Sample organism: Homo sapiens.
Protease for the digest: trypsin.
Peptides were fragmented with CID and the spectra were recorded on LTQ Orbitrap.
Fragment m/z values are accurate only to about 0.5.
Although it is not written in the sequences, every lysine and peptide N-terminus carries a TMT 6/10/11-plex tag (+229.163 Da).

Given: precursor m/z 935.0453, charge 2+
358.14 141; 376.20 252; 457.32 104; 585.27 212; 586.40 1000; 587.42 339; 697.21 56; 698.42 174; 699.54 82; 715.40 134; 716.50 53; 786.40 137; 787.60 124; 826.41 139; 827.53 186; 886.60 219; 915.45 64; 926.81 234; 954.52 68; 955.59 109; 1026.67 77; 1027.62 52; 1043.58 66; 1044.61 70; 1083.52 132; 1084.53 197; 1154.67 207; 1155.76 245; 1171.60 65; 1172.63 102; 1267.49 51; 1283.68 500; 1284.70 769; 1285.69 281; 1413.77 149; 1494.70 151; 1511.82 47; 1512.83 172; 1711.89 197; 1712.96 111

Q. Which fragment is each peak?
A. 376.20 y1, 586.40 y3, 715.40 y4, 786.40 y5, 915.45 y6, 1043.58 y7, 1171.60 y8, 1284.70 y9, 1511.82 y11, 358.14 b1, 457.32 b2, 585.27 b3, 698.42 b4, 826.41 b5, 954.52 b6, 1083.52 b7, 1154.67 b8, 1283.68 b9, 1026.67 y7-NH3, 1494.70 y11-NH3, 926.81 parent-NH3^2, 587.42 y3 iso1, 699.54 b4 iso1, 716.50 y4 iso1, 1027.62 y7-NH3 iso1, 1285.69 y9 iso1

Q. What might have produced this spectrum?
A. {"QVQLQQEAEPLK": "99%"}

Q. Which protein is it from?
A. Cip1-interacting zinc finger protein (CIZ1, Q9ULV3), residues 390 to 401.

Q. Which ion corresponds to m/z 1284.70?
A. The peak at m/z 1284.70 belongs to y9, i.e. the last 9 residues (LQQEAEPLK), charge 1+.

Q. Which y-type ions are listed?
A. y1, y3, y4, y5, y6, y7, y8, y9 and y11.

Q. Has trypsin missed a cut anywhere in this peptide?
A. Zero.